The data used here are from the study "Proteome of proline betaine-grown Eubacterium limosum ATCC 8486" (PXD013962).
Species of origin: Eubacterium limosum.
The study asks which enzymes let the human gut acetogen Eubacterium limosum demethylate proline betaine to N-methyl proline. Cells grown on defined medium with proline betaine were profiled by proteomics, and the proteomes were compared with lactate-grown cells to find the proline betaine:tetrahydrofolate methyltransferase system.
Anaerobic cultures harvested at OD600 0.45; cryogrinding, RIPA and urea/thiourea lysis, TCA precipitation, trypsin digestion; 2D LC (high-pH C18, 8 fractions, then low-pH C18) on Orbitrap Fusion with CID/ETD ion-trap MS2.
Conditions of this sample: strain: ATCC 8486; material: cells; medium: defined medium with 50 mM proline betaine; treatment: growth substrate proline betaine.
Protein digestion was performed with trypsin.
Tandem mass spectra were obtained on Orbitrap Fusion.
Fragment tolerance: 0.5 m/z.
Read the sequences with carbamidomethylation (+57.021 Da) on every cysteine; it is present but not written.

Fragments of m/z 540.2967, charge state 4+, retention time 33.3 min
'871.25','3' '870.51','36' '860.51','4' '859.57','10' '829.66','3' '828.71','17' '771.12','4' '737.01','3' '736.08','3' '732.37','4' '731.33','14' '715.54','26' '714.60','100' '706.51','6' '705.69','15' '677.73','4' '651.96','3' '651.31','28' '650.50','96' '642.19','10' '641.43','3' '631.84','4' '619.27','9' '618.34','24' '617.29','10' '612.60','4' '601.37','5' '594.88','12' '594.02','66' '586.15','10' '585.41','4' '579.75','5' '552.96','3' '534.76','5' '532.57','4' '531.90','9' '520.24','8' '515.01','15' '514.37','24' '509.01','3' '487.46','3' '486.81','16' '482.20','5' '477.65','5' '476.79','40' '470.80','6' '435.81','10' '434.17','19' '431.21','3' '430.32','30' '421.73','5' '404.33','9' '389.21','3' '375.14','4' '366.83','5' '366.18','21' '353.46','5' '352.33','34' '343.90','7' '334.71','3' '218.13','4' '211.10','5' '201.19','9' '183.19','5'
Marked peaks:
201.19 → y2-17
218.13 → y2
366.18 → b6^2+
389.21 → b3
404.33 → y4
430.32 → b7^2+
434.17 → y12^3+
476.79 → y13^3+
486.81 → b8^2+
514.37 → y14^3+
520.24 → y10^2+
594.02 → y11^2+
617.29 → y6
618.34 → b5
619.27 → b5 isotope
650.50 → y12^2+
714.60 → y13^2+
731.33 → b6
732.37 → b6 isotope
736.08 → b12^2+
828.71 → b14^2+
859.57 → b7
860.51 → b7 isotope
Peptide: KFIDNIQIFTHLANVADAK (99%)
Precursor mass error: -0.3 ppm | Backbone bonds with an ion: 11 of 18 | Observed mass: 2157.158 Da